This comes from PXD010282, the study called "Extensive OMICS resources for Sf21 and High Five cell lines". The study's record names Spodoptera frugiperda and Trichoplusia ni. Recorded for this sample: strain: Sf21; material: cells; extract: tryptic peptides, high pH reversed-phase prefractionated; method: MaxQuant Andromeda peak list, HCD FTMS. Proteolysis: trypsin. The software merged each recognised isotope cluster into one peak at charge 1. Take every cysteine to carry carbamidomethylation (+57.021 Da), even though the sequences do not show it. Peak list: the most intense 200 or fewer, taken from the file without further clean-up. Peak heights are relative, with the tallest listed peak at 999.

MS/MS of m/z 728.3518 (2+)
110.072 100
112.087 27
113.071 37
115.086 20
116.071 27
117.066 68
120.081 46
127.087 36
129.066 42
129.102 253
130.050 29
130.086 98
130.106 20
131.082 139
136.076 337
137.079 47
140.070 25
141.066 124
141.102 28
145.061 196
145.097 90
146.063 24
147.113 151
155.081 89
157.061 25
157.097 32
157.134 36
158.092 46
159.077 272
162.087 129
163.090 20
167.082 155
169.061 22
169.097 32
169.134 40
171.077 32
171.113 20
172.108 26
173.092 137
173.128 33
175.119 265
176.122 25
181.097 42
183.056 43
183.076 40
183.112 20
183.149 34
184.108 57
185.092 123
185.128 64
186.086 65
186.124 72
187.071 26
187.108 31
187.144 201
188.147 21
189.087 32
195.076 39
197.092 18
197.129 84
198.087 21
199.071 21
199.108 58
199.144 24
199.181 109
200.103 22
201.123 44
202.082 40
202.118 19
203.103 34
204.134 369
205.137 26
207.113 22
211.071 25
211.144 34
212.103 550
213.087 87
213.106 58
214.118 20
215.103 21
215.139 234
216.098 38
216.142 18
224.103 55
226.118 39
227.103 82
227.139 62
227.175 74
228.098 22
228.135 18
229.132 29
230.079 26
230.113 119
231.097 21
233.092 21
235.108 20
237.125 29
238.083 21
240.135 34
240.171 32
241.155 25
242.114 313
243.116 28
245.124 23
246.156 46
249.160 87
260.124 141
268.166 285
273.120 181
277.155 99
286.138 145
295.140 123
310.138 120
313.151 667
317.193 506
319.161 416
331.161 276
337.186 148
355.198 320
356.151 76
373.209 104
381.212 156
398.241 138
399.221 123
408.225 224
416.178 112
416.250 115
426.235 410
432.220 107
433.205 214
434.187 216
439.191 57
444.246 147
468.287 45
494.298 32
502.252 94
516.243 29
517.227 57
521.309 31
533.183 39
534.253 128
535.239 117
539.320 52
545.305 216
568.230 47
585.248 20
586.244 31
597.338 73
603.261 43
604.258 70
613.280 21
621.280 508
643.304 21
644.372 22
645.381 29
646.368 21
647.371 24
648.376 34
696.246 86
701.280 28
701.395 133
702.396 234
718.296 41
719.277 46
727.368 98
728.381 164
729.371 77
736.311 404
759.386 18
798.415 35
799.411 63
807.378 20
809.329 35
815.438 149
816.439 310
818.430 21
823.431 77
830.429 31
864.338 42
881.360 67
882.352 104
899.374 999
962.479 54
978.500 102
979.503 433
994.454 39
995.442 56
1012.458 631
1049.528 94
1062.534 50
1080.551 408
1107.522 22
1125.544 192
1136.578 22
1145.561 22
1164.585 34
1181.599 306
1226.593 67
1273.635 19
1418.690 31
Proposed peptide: ASATLIYN[Deamidated]STNDGK (moderate, 70%); or ASATLIYNSTN[Deamidated]DGK (very weak, 30%)
Ion assignments under the best match: y_1-18 129.102, y_1-17 130.086, y_1-18 13C 130.106, a_2 131.082, Imm-Y 136.076, Imm-Y 13C 137.079, b_2-18 141.066, int. AT-28 145.097, y_1 147.113, int. AT-18 155.081, b_2 159.077, int. ST-18 171.077, int. AT 173.092, y_2-18 186.124, y_2-17 187.108, int. TL-28 187.144, int. TL-28 13C 188.147, int. ST 189.087, int. TL-18 197.129, int. TN-18 198.087, int. LI-28 199.181, int. ND-28 202.082, a_3 202.118, y_2 204.134, y_2 13C 205.137, b_3-18 212.103, b_3-18 13C 213.106, int. TL 215.139, int. TN 216.098, int. TL 13C 216.142, int. LI 227.175, int. ND 230.079, b_3 230.113, int. SAT-18 242.114, int. SAT-18 13C 243.116, int. IY-28 249.160, int. SAT 260.124, int. IY 277.155, b_4-18 313.151, y_3 319.161, b_4 331.161, int. SATL 373.209, y_4-17 416.178, a_5 416.250, b_5-18 426.235, y_4 433.205, b_5 444.246, y_5-18 516.243, y_5-17 517.227, y_5 534.253, b_6-18 539.320, y_6-17 604.258, y_6 621.280, y_7-18 718.296, y_7 736.311, y_8-18 881.360, y_8-17 882.352, y_8 899.374, y_9-18 994.454, y_9 1012.458, y_10-18 1107.522, y_10 1125.544, y_11 1226.593